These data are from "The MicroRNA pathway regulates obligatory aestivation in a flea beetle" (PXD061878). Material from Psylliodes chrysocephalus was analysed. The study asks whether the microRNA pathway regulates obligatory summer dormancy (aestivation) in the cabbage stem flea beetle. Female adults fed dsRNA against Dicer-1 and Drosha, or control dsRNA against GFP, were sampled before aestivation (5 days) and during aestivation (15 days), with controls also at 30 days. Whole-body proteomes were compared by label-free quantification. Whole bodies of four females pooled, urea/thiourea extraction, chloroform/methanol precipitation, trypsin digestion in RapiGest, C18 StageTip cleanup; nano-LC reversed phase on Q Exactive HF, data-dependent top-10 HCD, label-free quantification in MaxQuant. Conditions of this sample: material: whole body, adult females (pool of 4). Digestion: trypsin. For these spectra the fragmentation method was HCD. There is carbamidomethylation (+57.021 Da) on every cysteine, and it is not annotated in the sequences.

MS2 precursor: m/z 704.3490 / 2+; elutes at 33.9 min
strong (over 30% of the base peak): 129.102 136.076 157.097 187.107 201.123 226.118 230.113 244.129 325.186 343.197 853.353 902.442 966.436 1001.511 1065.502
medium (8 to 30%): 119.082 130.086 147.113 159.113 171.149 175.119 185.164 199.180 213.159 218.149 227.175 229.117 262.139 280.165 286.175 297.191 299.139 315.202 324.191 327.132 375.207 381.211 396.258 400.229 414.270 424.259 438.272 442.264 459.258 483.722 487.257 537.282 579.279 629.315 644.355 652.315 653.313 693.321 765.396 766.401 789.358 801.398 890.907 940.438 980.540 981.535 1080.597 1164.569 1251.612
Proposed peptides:
* GVSVVICNGM[Oxidation]LDK | firm, 99%
PTMs: oxidation on M10 | Formula: C58H102N16O20S2 | Error: -4.5 ppm | Intensity explained: 65% | Protein: Uncharacterized protein (PSYICH_LOCUS665, A0A9P0CKB1) | Observed mass: 1406.683 Da | Order not fixed by the main ion series: G1-V2, G9-L11
Annotated peaks: 129.102 a2; 130.086 y1-NH3; 147.113 y1; 157.097 b2; 159.113 internal VS-CO; 185.164 internal VI-CO; 187.107 internal VS; 201.123 internal LD-CO; 213.159 internal VI; 226.118 b3-H2O; 229.117 internal LD; 244.129 b3; 262.139 y2; 286.175 internal VSV; 315.202 a4; 325.186 b4-H2O; 343.197 b4; 414.270 a5; 424.259 b5-H2O; 442.264 b5; 483.722 y8²⁺; 579.279 y5; 693.321 y6; 789.358 y7-CH4SO; 853.353 y7; 902.442 y8-CH4SO; 966.436 y8; 1001.511 y9-CH4SO; 1065.502 y9; 1164.569 y10; 1251.612 y11